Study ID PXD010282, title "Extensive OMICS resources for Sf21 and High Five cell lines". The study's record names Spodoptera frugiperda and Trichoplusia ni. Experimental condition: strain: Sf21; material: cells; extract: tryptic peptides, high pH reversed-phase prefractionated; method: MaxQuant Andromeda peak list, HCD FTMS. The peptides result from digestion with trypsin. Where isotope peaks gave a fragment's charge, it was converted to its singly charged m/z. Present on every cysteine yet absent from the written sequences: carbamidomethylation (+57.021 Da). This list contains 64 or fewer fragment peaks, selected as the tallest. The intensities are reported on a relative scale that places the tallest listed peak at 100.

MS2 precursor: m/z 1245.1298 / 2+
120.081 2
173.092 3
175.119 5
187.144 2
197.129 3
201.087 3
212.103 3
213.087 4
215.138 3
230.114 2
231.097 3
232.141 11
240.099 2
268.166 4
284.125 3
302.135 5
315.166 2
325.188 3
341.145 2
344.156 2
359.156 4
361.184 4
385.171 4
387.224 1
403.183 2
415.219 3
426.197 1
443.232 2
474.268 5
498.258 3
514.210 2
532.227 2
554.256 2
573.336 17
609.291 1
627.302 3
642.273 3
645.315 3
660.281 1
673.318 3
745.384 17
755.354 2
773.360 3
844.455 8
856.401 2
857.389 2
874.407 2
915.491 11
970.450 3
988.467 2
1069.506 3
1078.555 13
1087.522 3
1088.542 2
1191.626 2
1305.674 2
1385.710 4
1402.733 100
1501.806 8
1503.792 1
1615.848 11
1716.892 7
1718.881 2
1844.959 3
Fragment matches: {"internal TA": 173.092, "y1": 175.119, "a2": 187.144, "b2-H2O": 197.129, "internal AE": 201.087, "internal PN": 212.103, "internal ET-H2O": 213.087, "b2": 215.138, "internal QT": 230.114, "internal ET": 231.097, "y2": 232.141, "b3-H2O": 268.166, "internal TAE-H2O": 284.125, "internal TAE": 302.135, "internal TNV": 315.166, "internal PNI": 325.188, "internal TEQ-H2O": 341.145, "y3-NH3": 344.156, "internal TEQ": 359.156, "y3": 361.184, "a4": 387.224, "internal TAET": 403.183, "b4": 415.219, "y4": 474.268, "b5-H2O": 498.258, "y5": 573.336, "b6-H2O": 627.302, "b6": 645.315, "y7": 745.384, "b7-H2O": 755.354, "b7": 773.360, "y8": 844.455, "b8-H2O": 856.401, "b8-NH3": 857.389, "b8": 874.407, "y9": 915.491, "b9-H2O": 970.450, "b9": 988.467, "b10-H2O": 1069.506, "y10": 1078.555, "b10": 1087.522, "y11": 1191.626, "y12": 1305.674, "y13-NH3": 1385.710, "y13": 1402.733, "y14": 1501.806, "y15": 1615.848, "y16": 1716.892, "y17": 1844.959}
Peptide call: ITAETEQTNVPNIYAVGDVLEGR [secure, 99%]
Elemental formula: C107H173N29O39
Mass error: +0.2 ppm
Cleavages seen: 18 of 22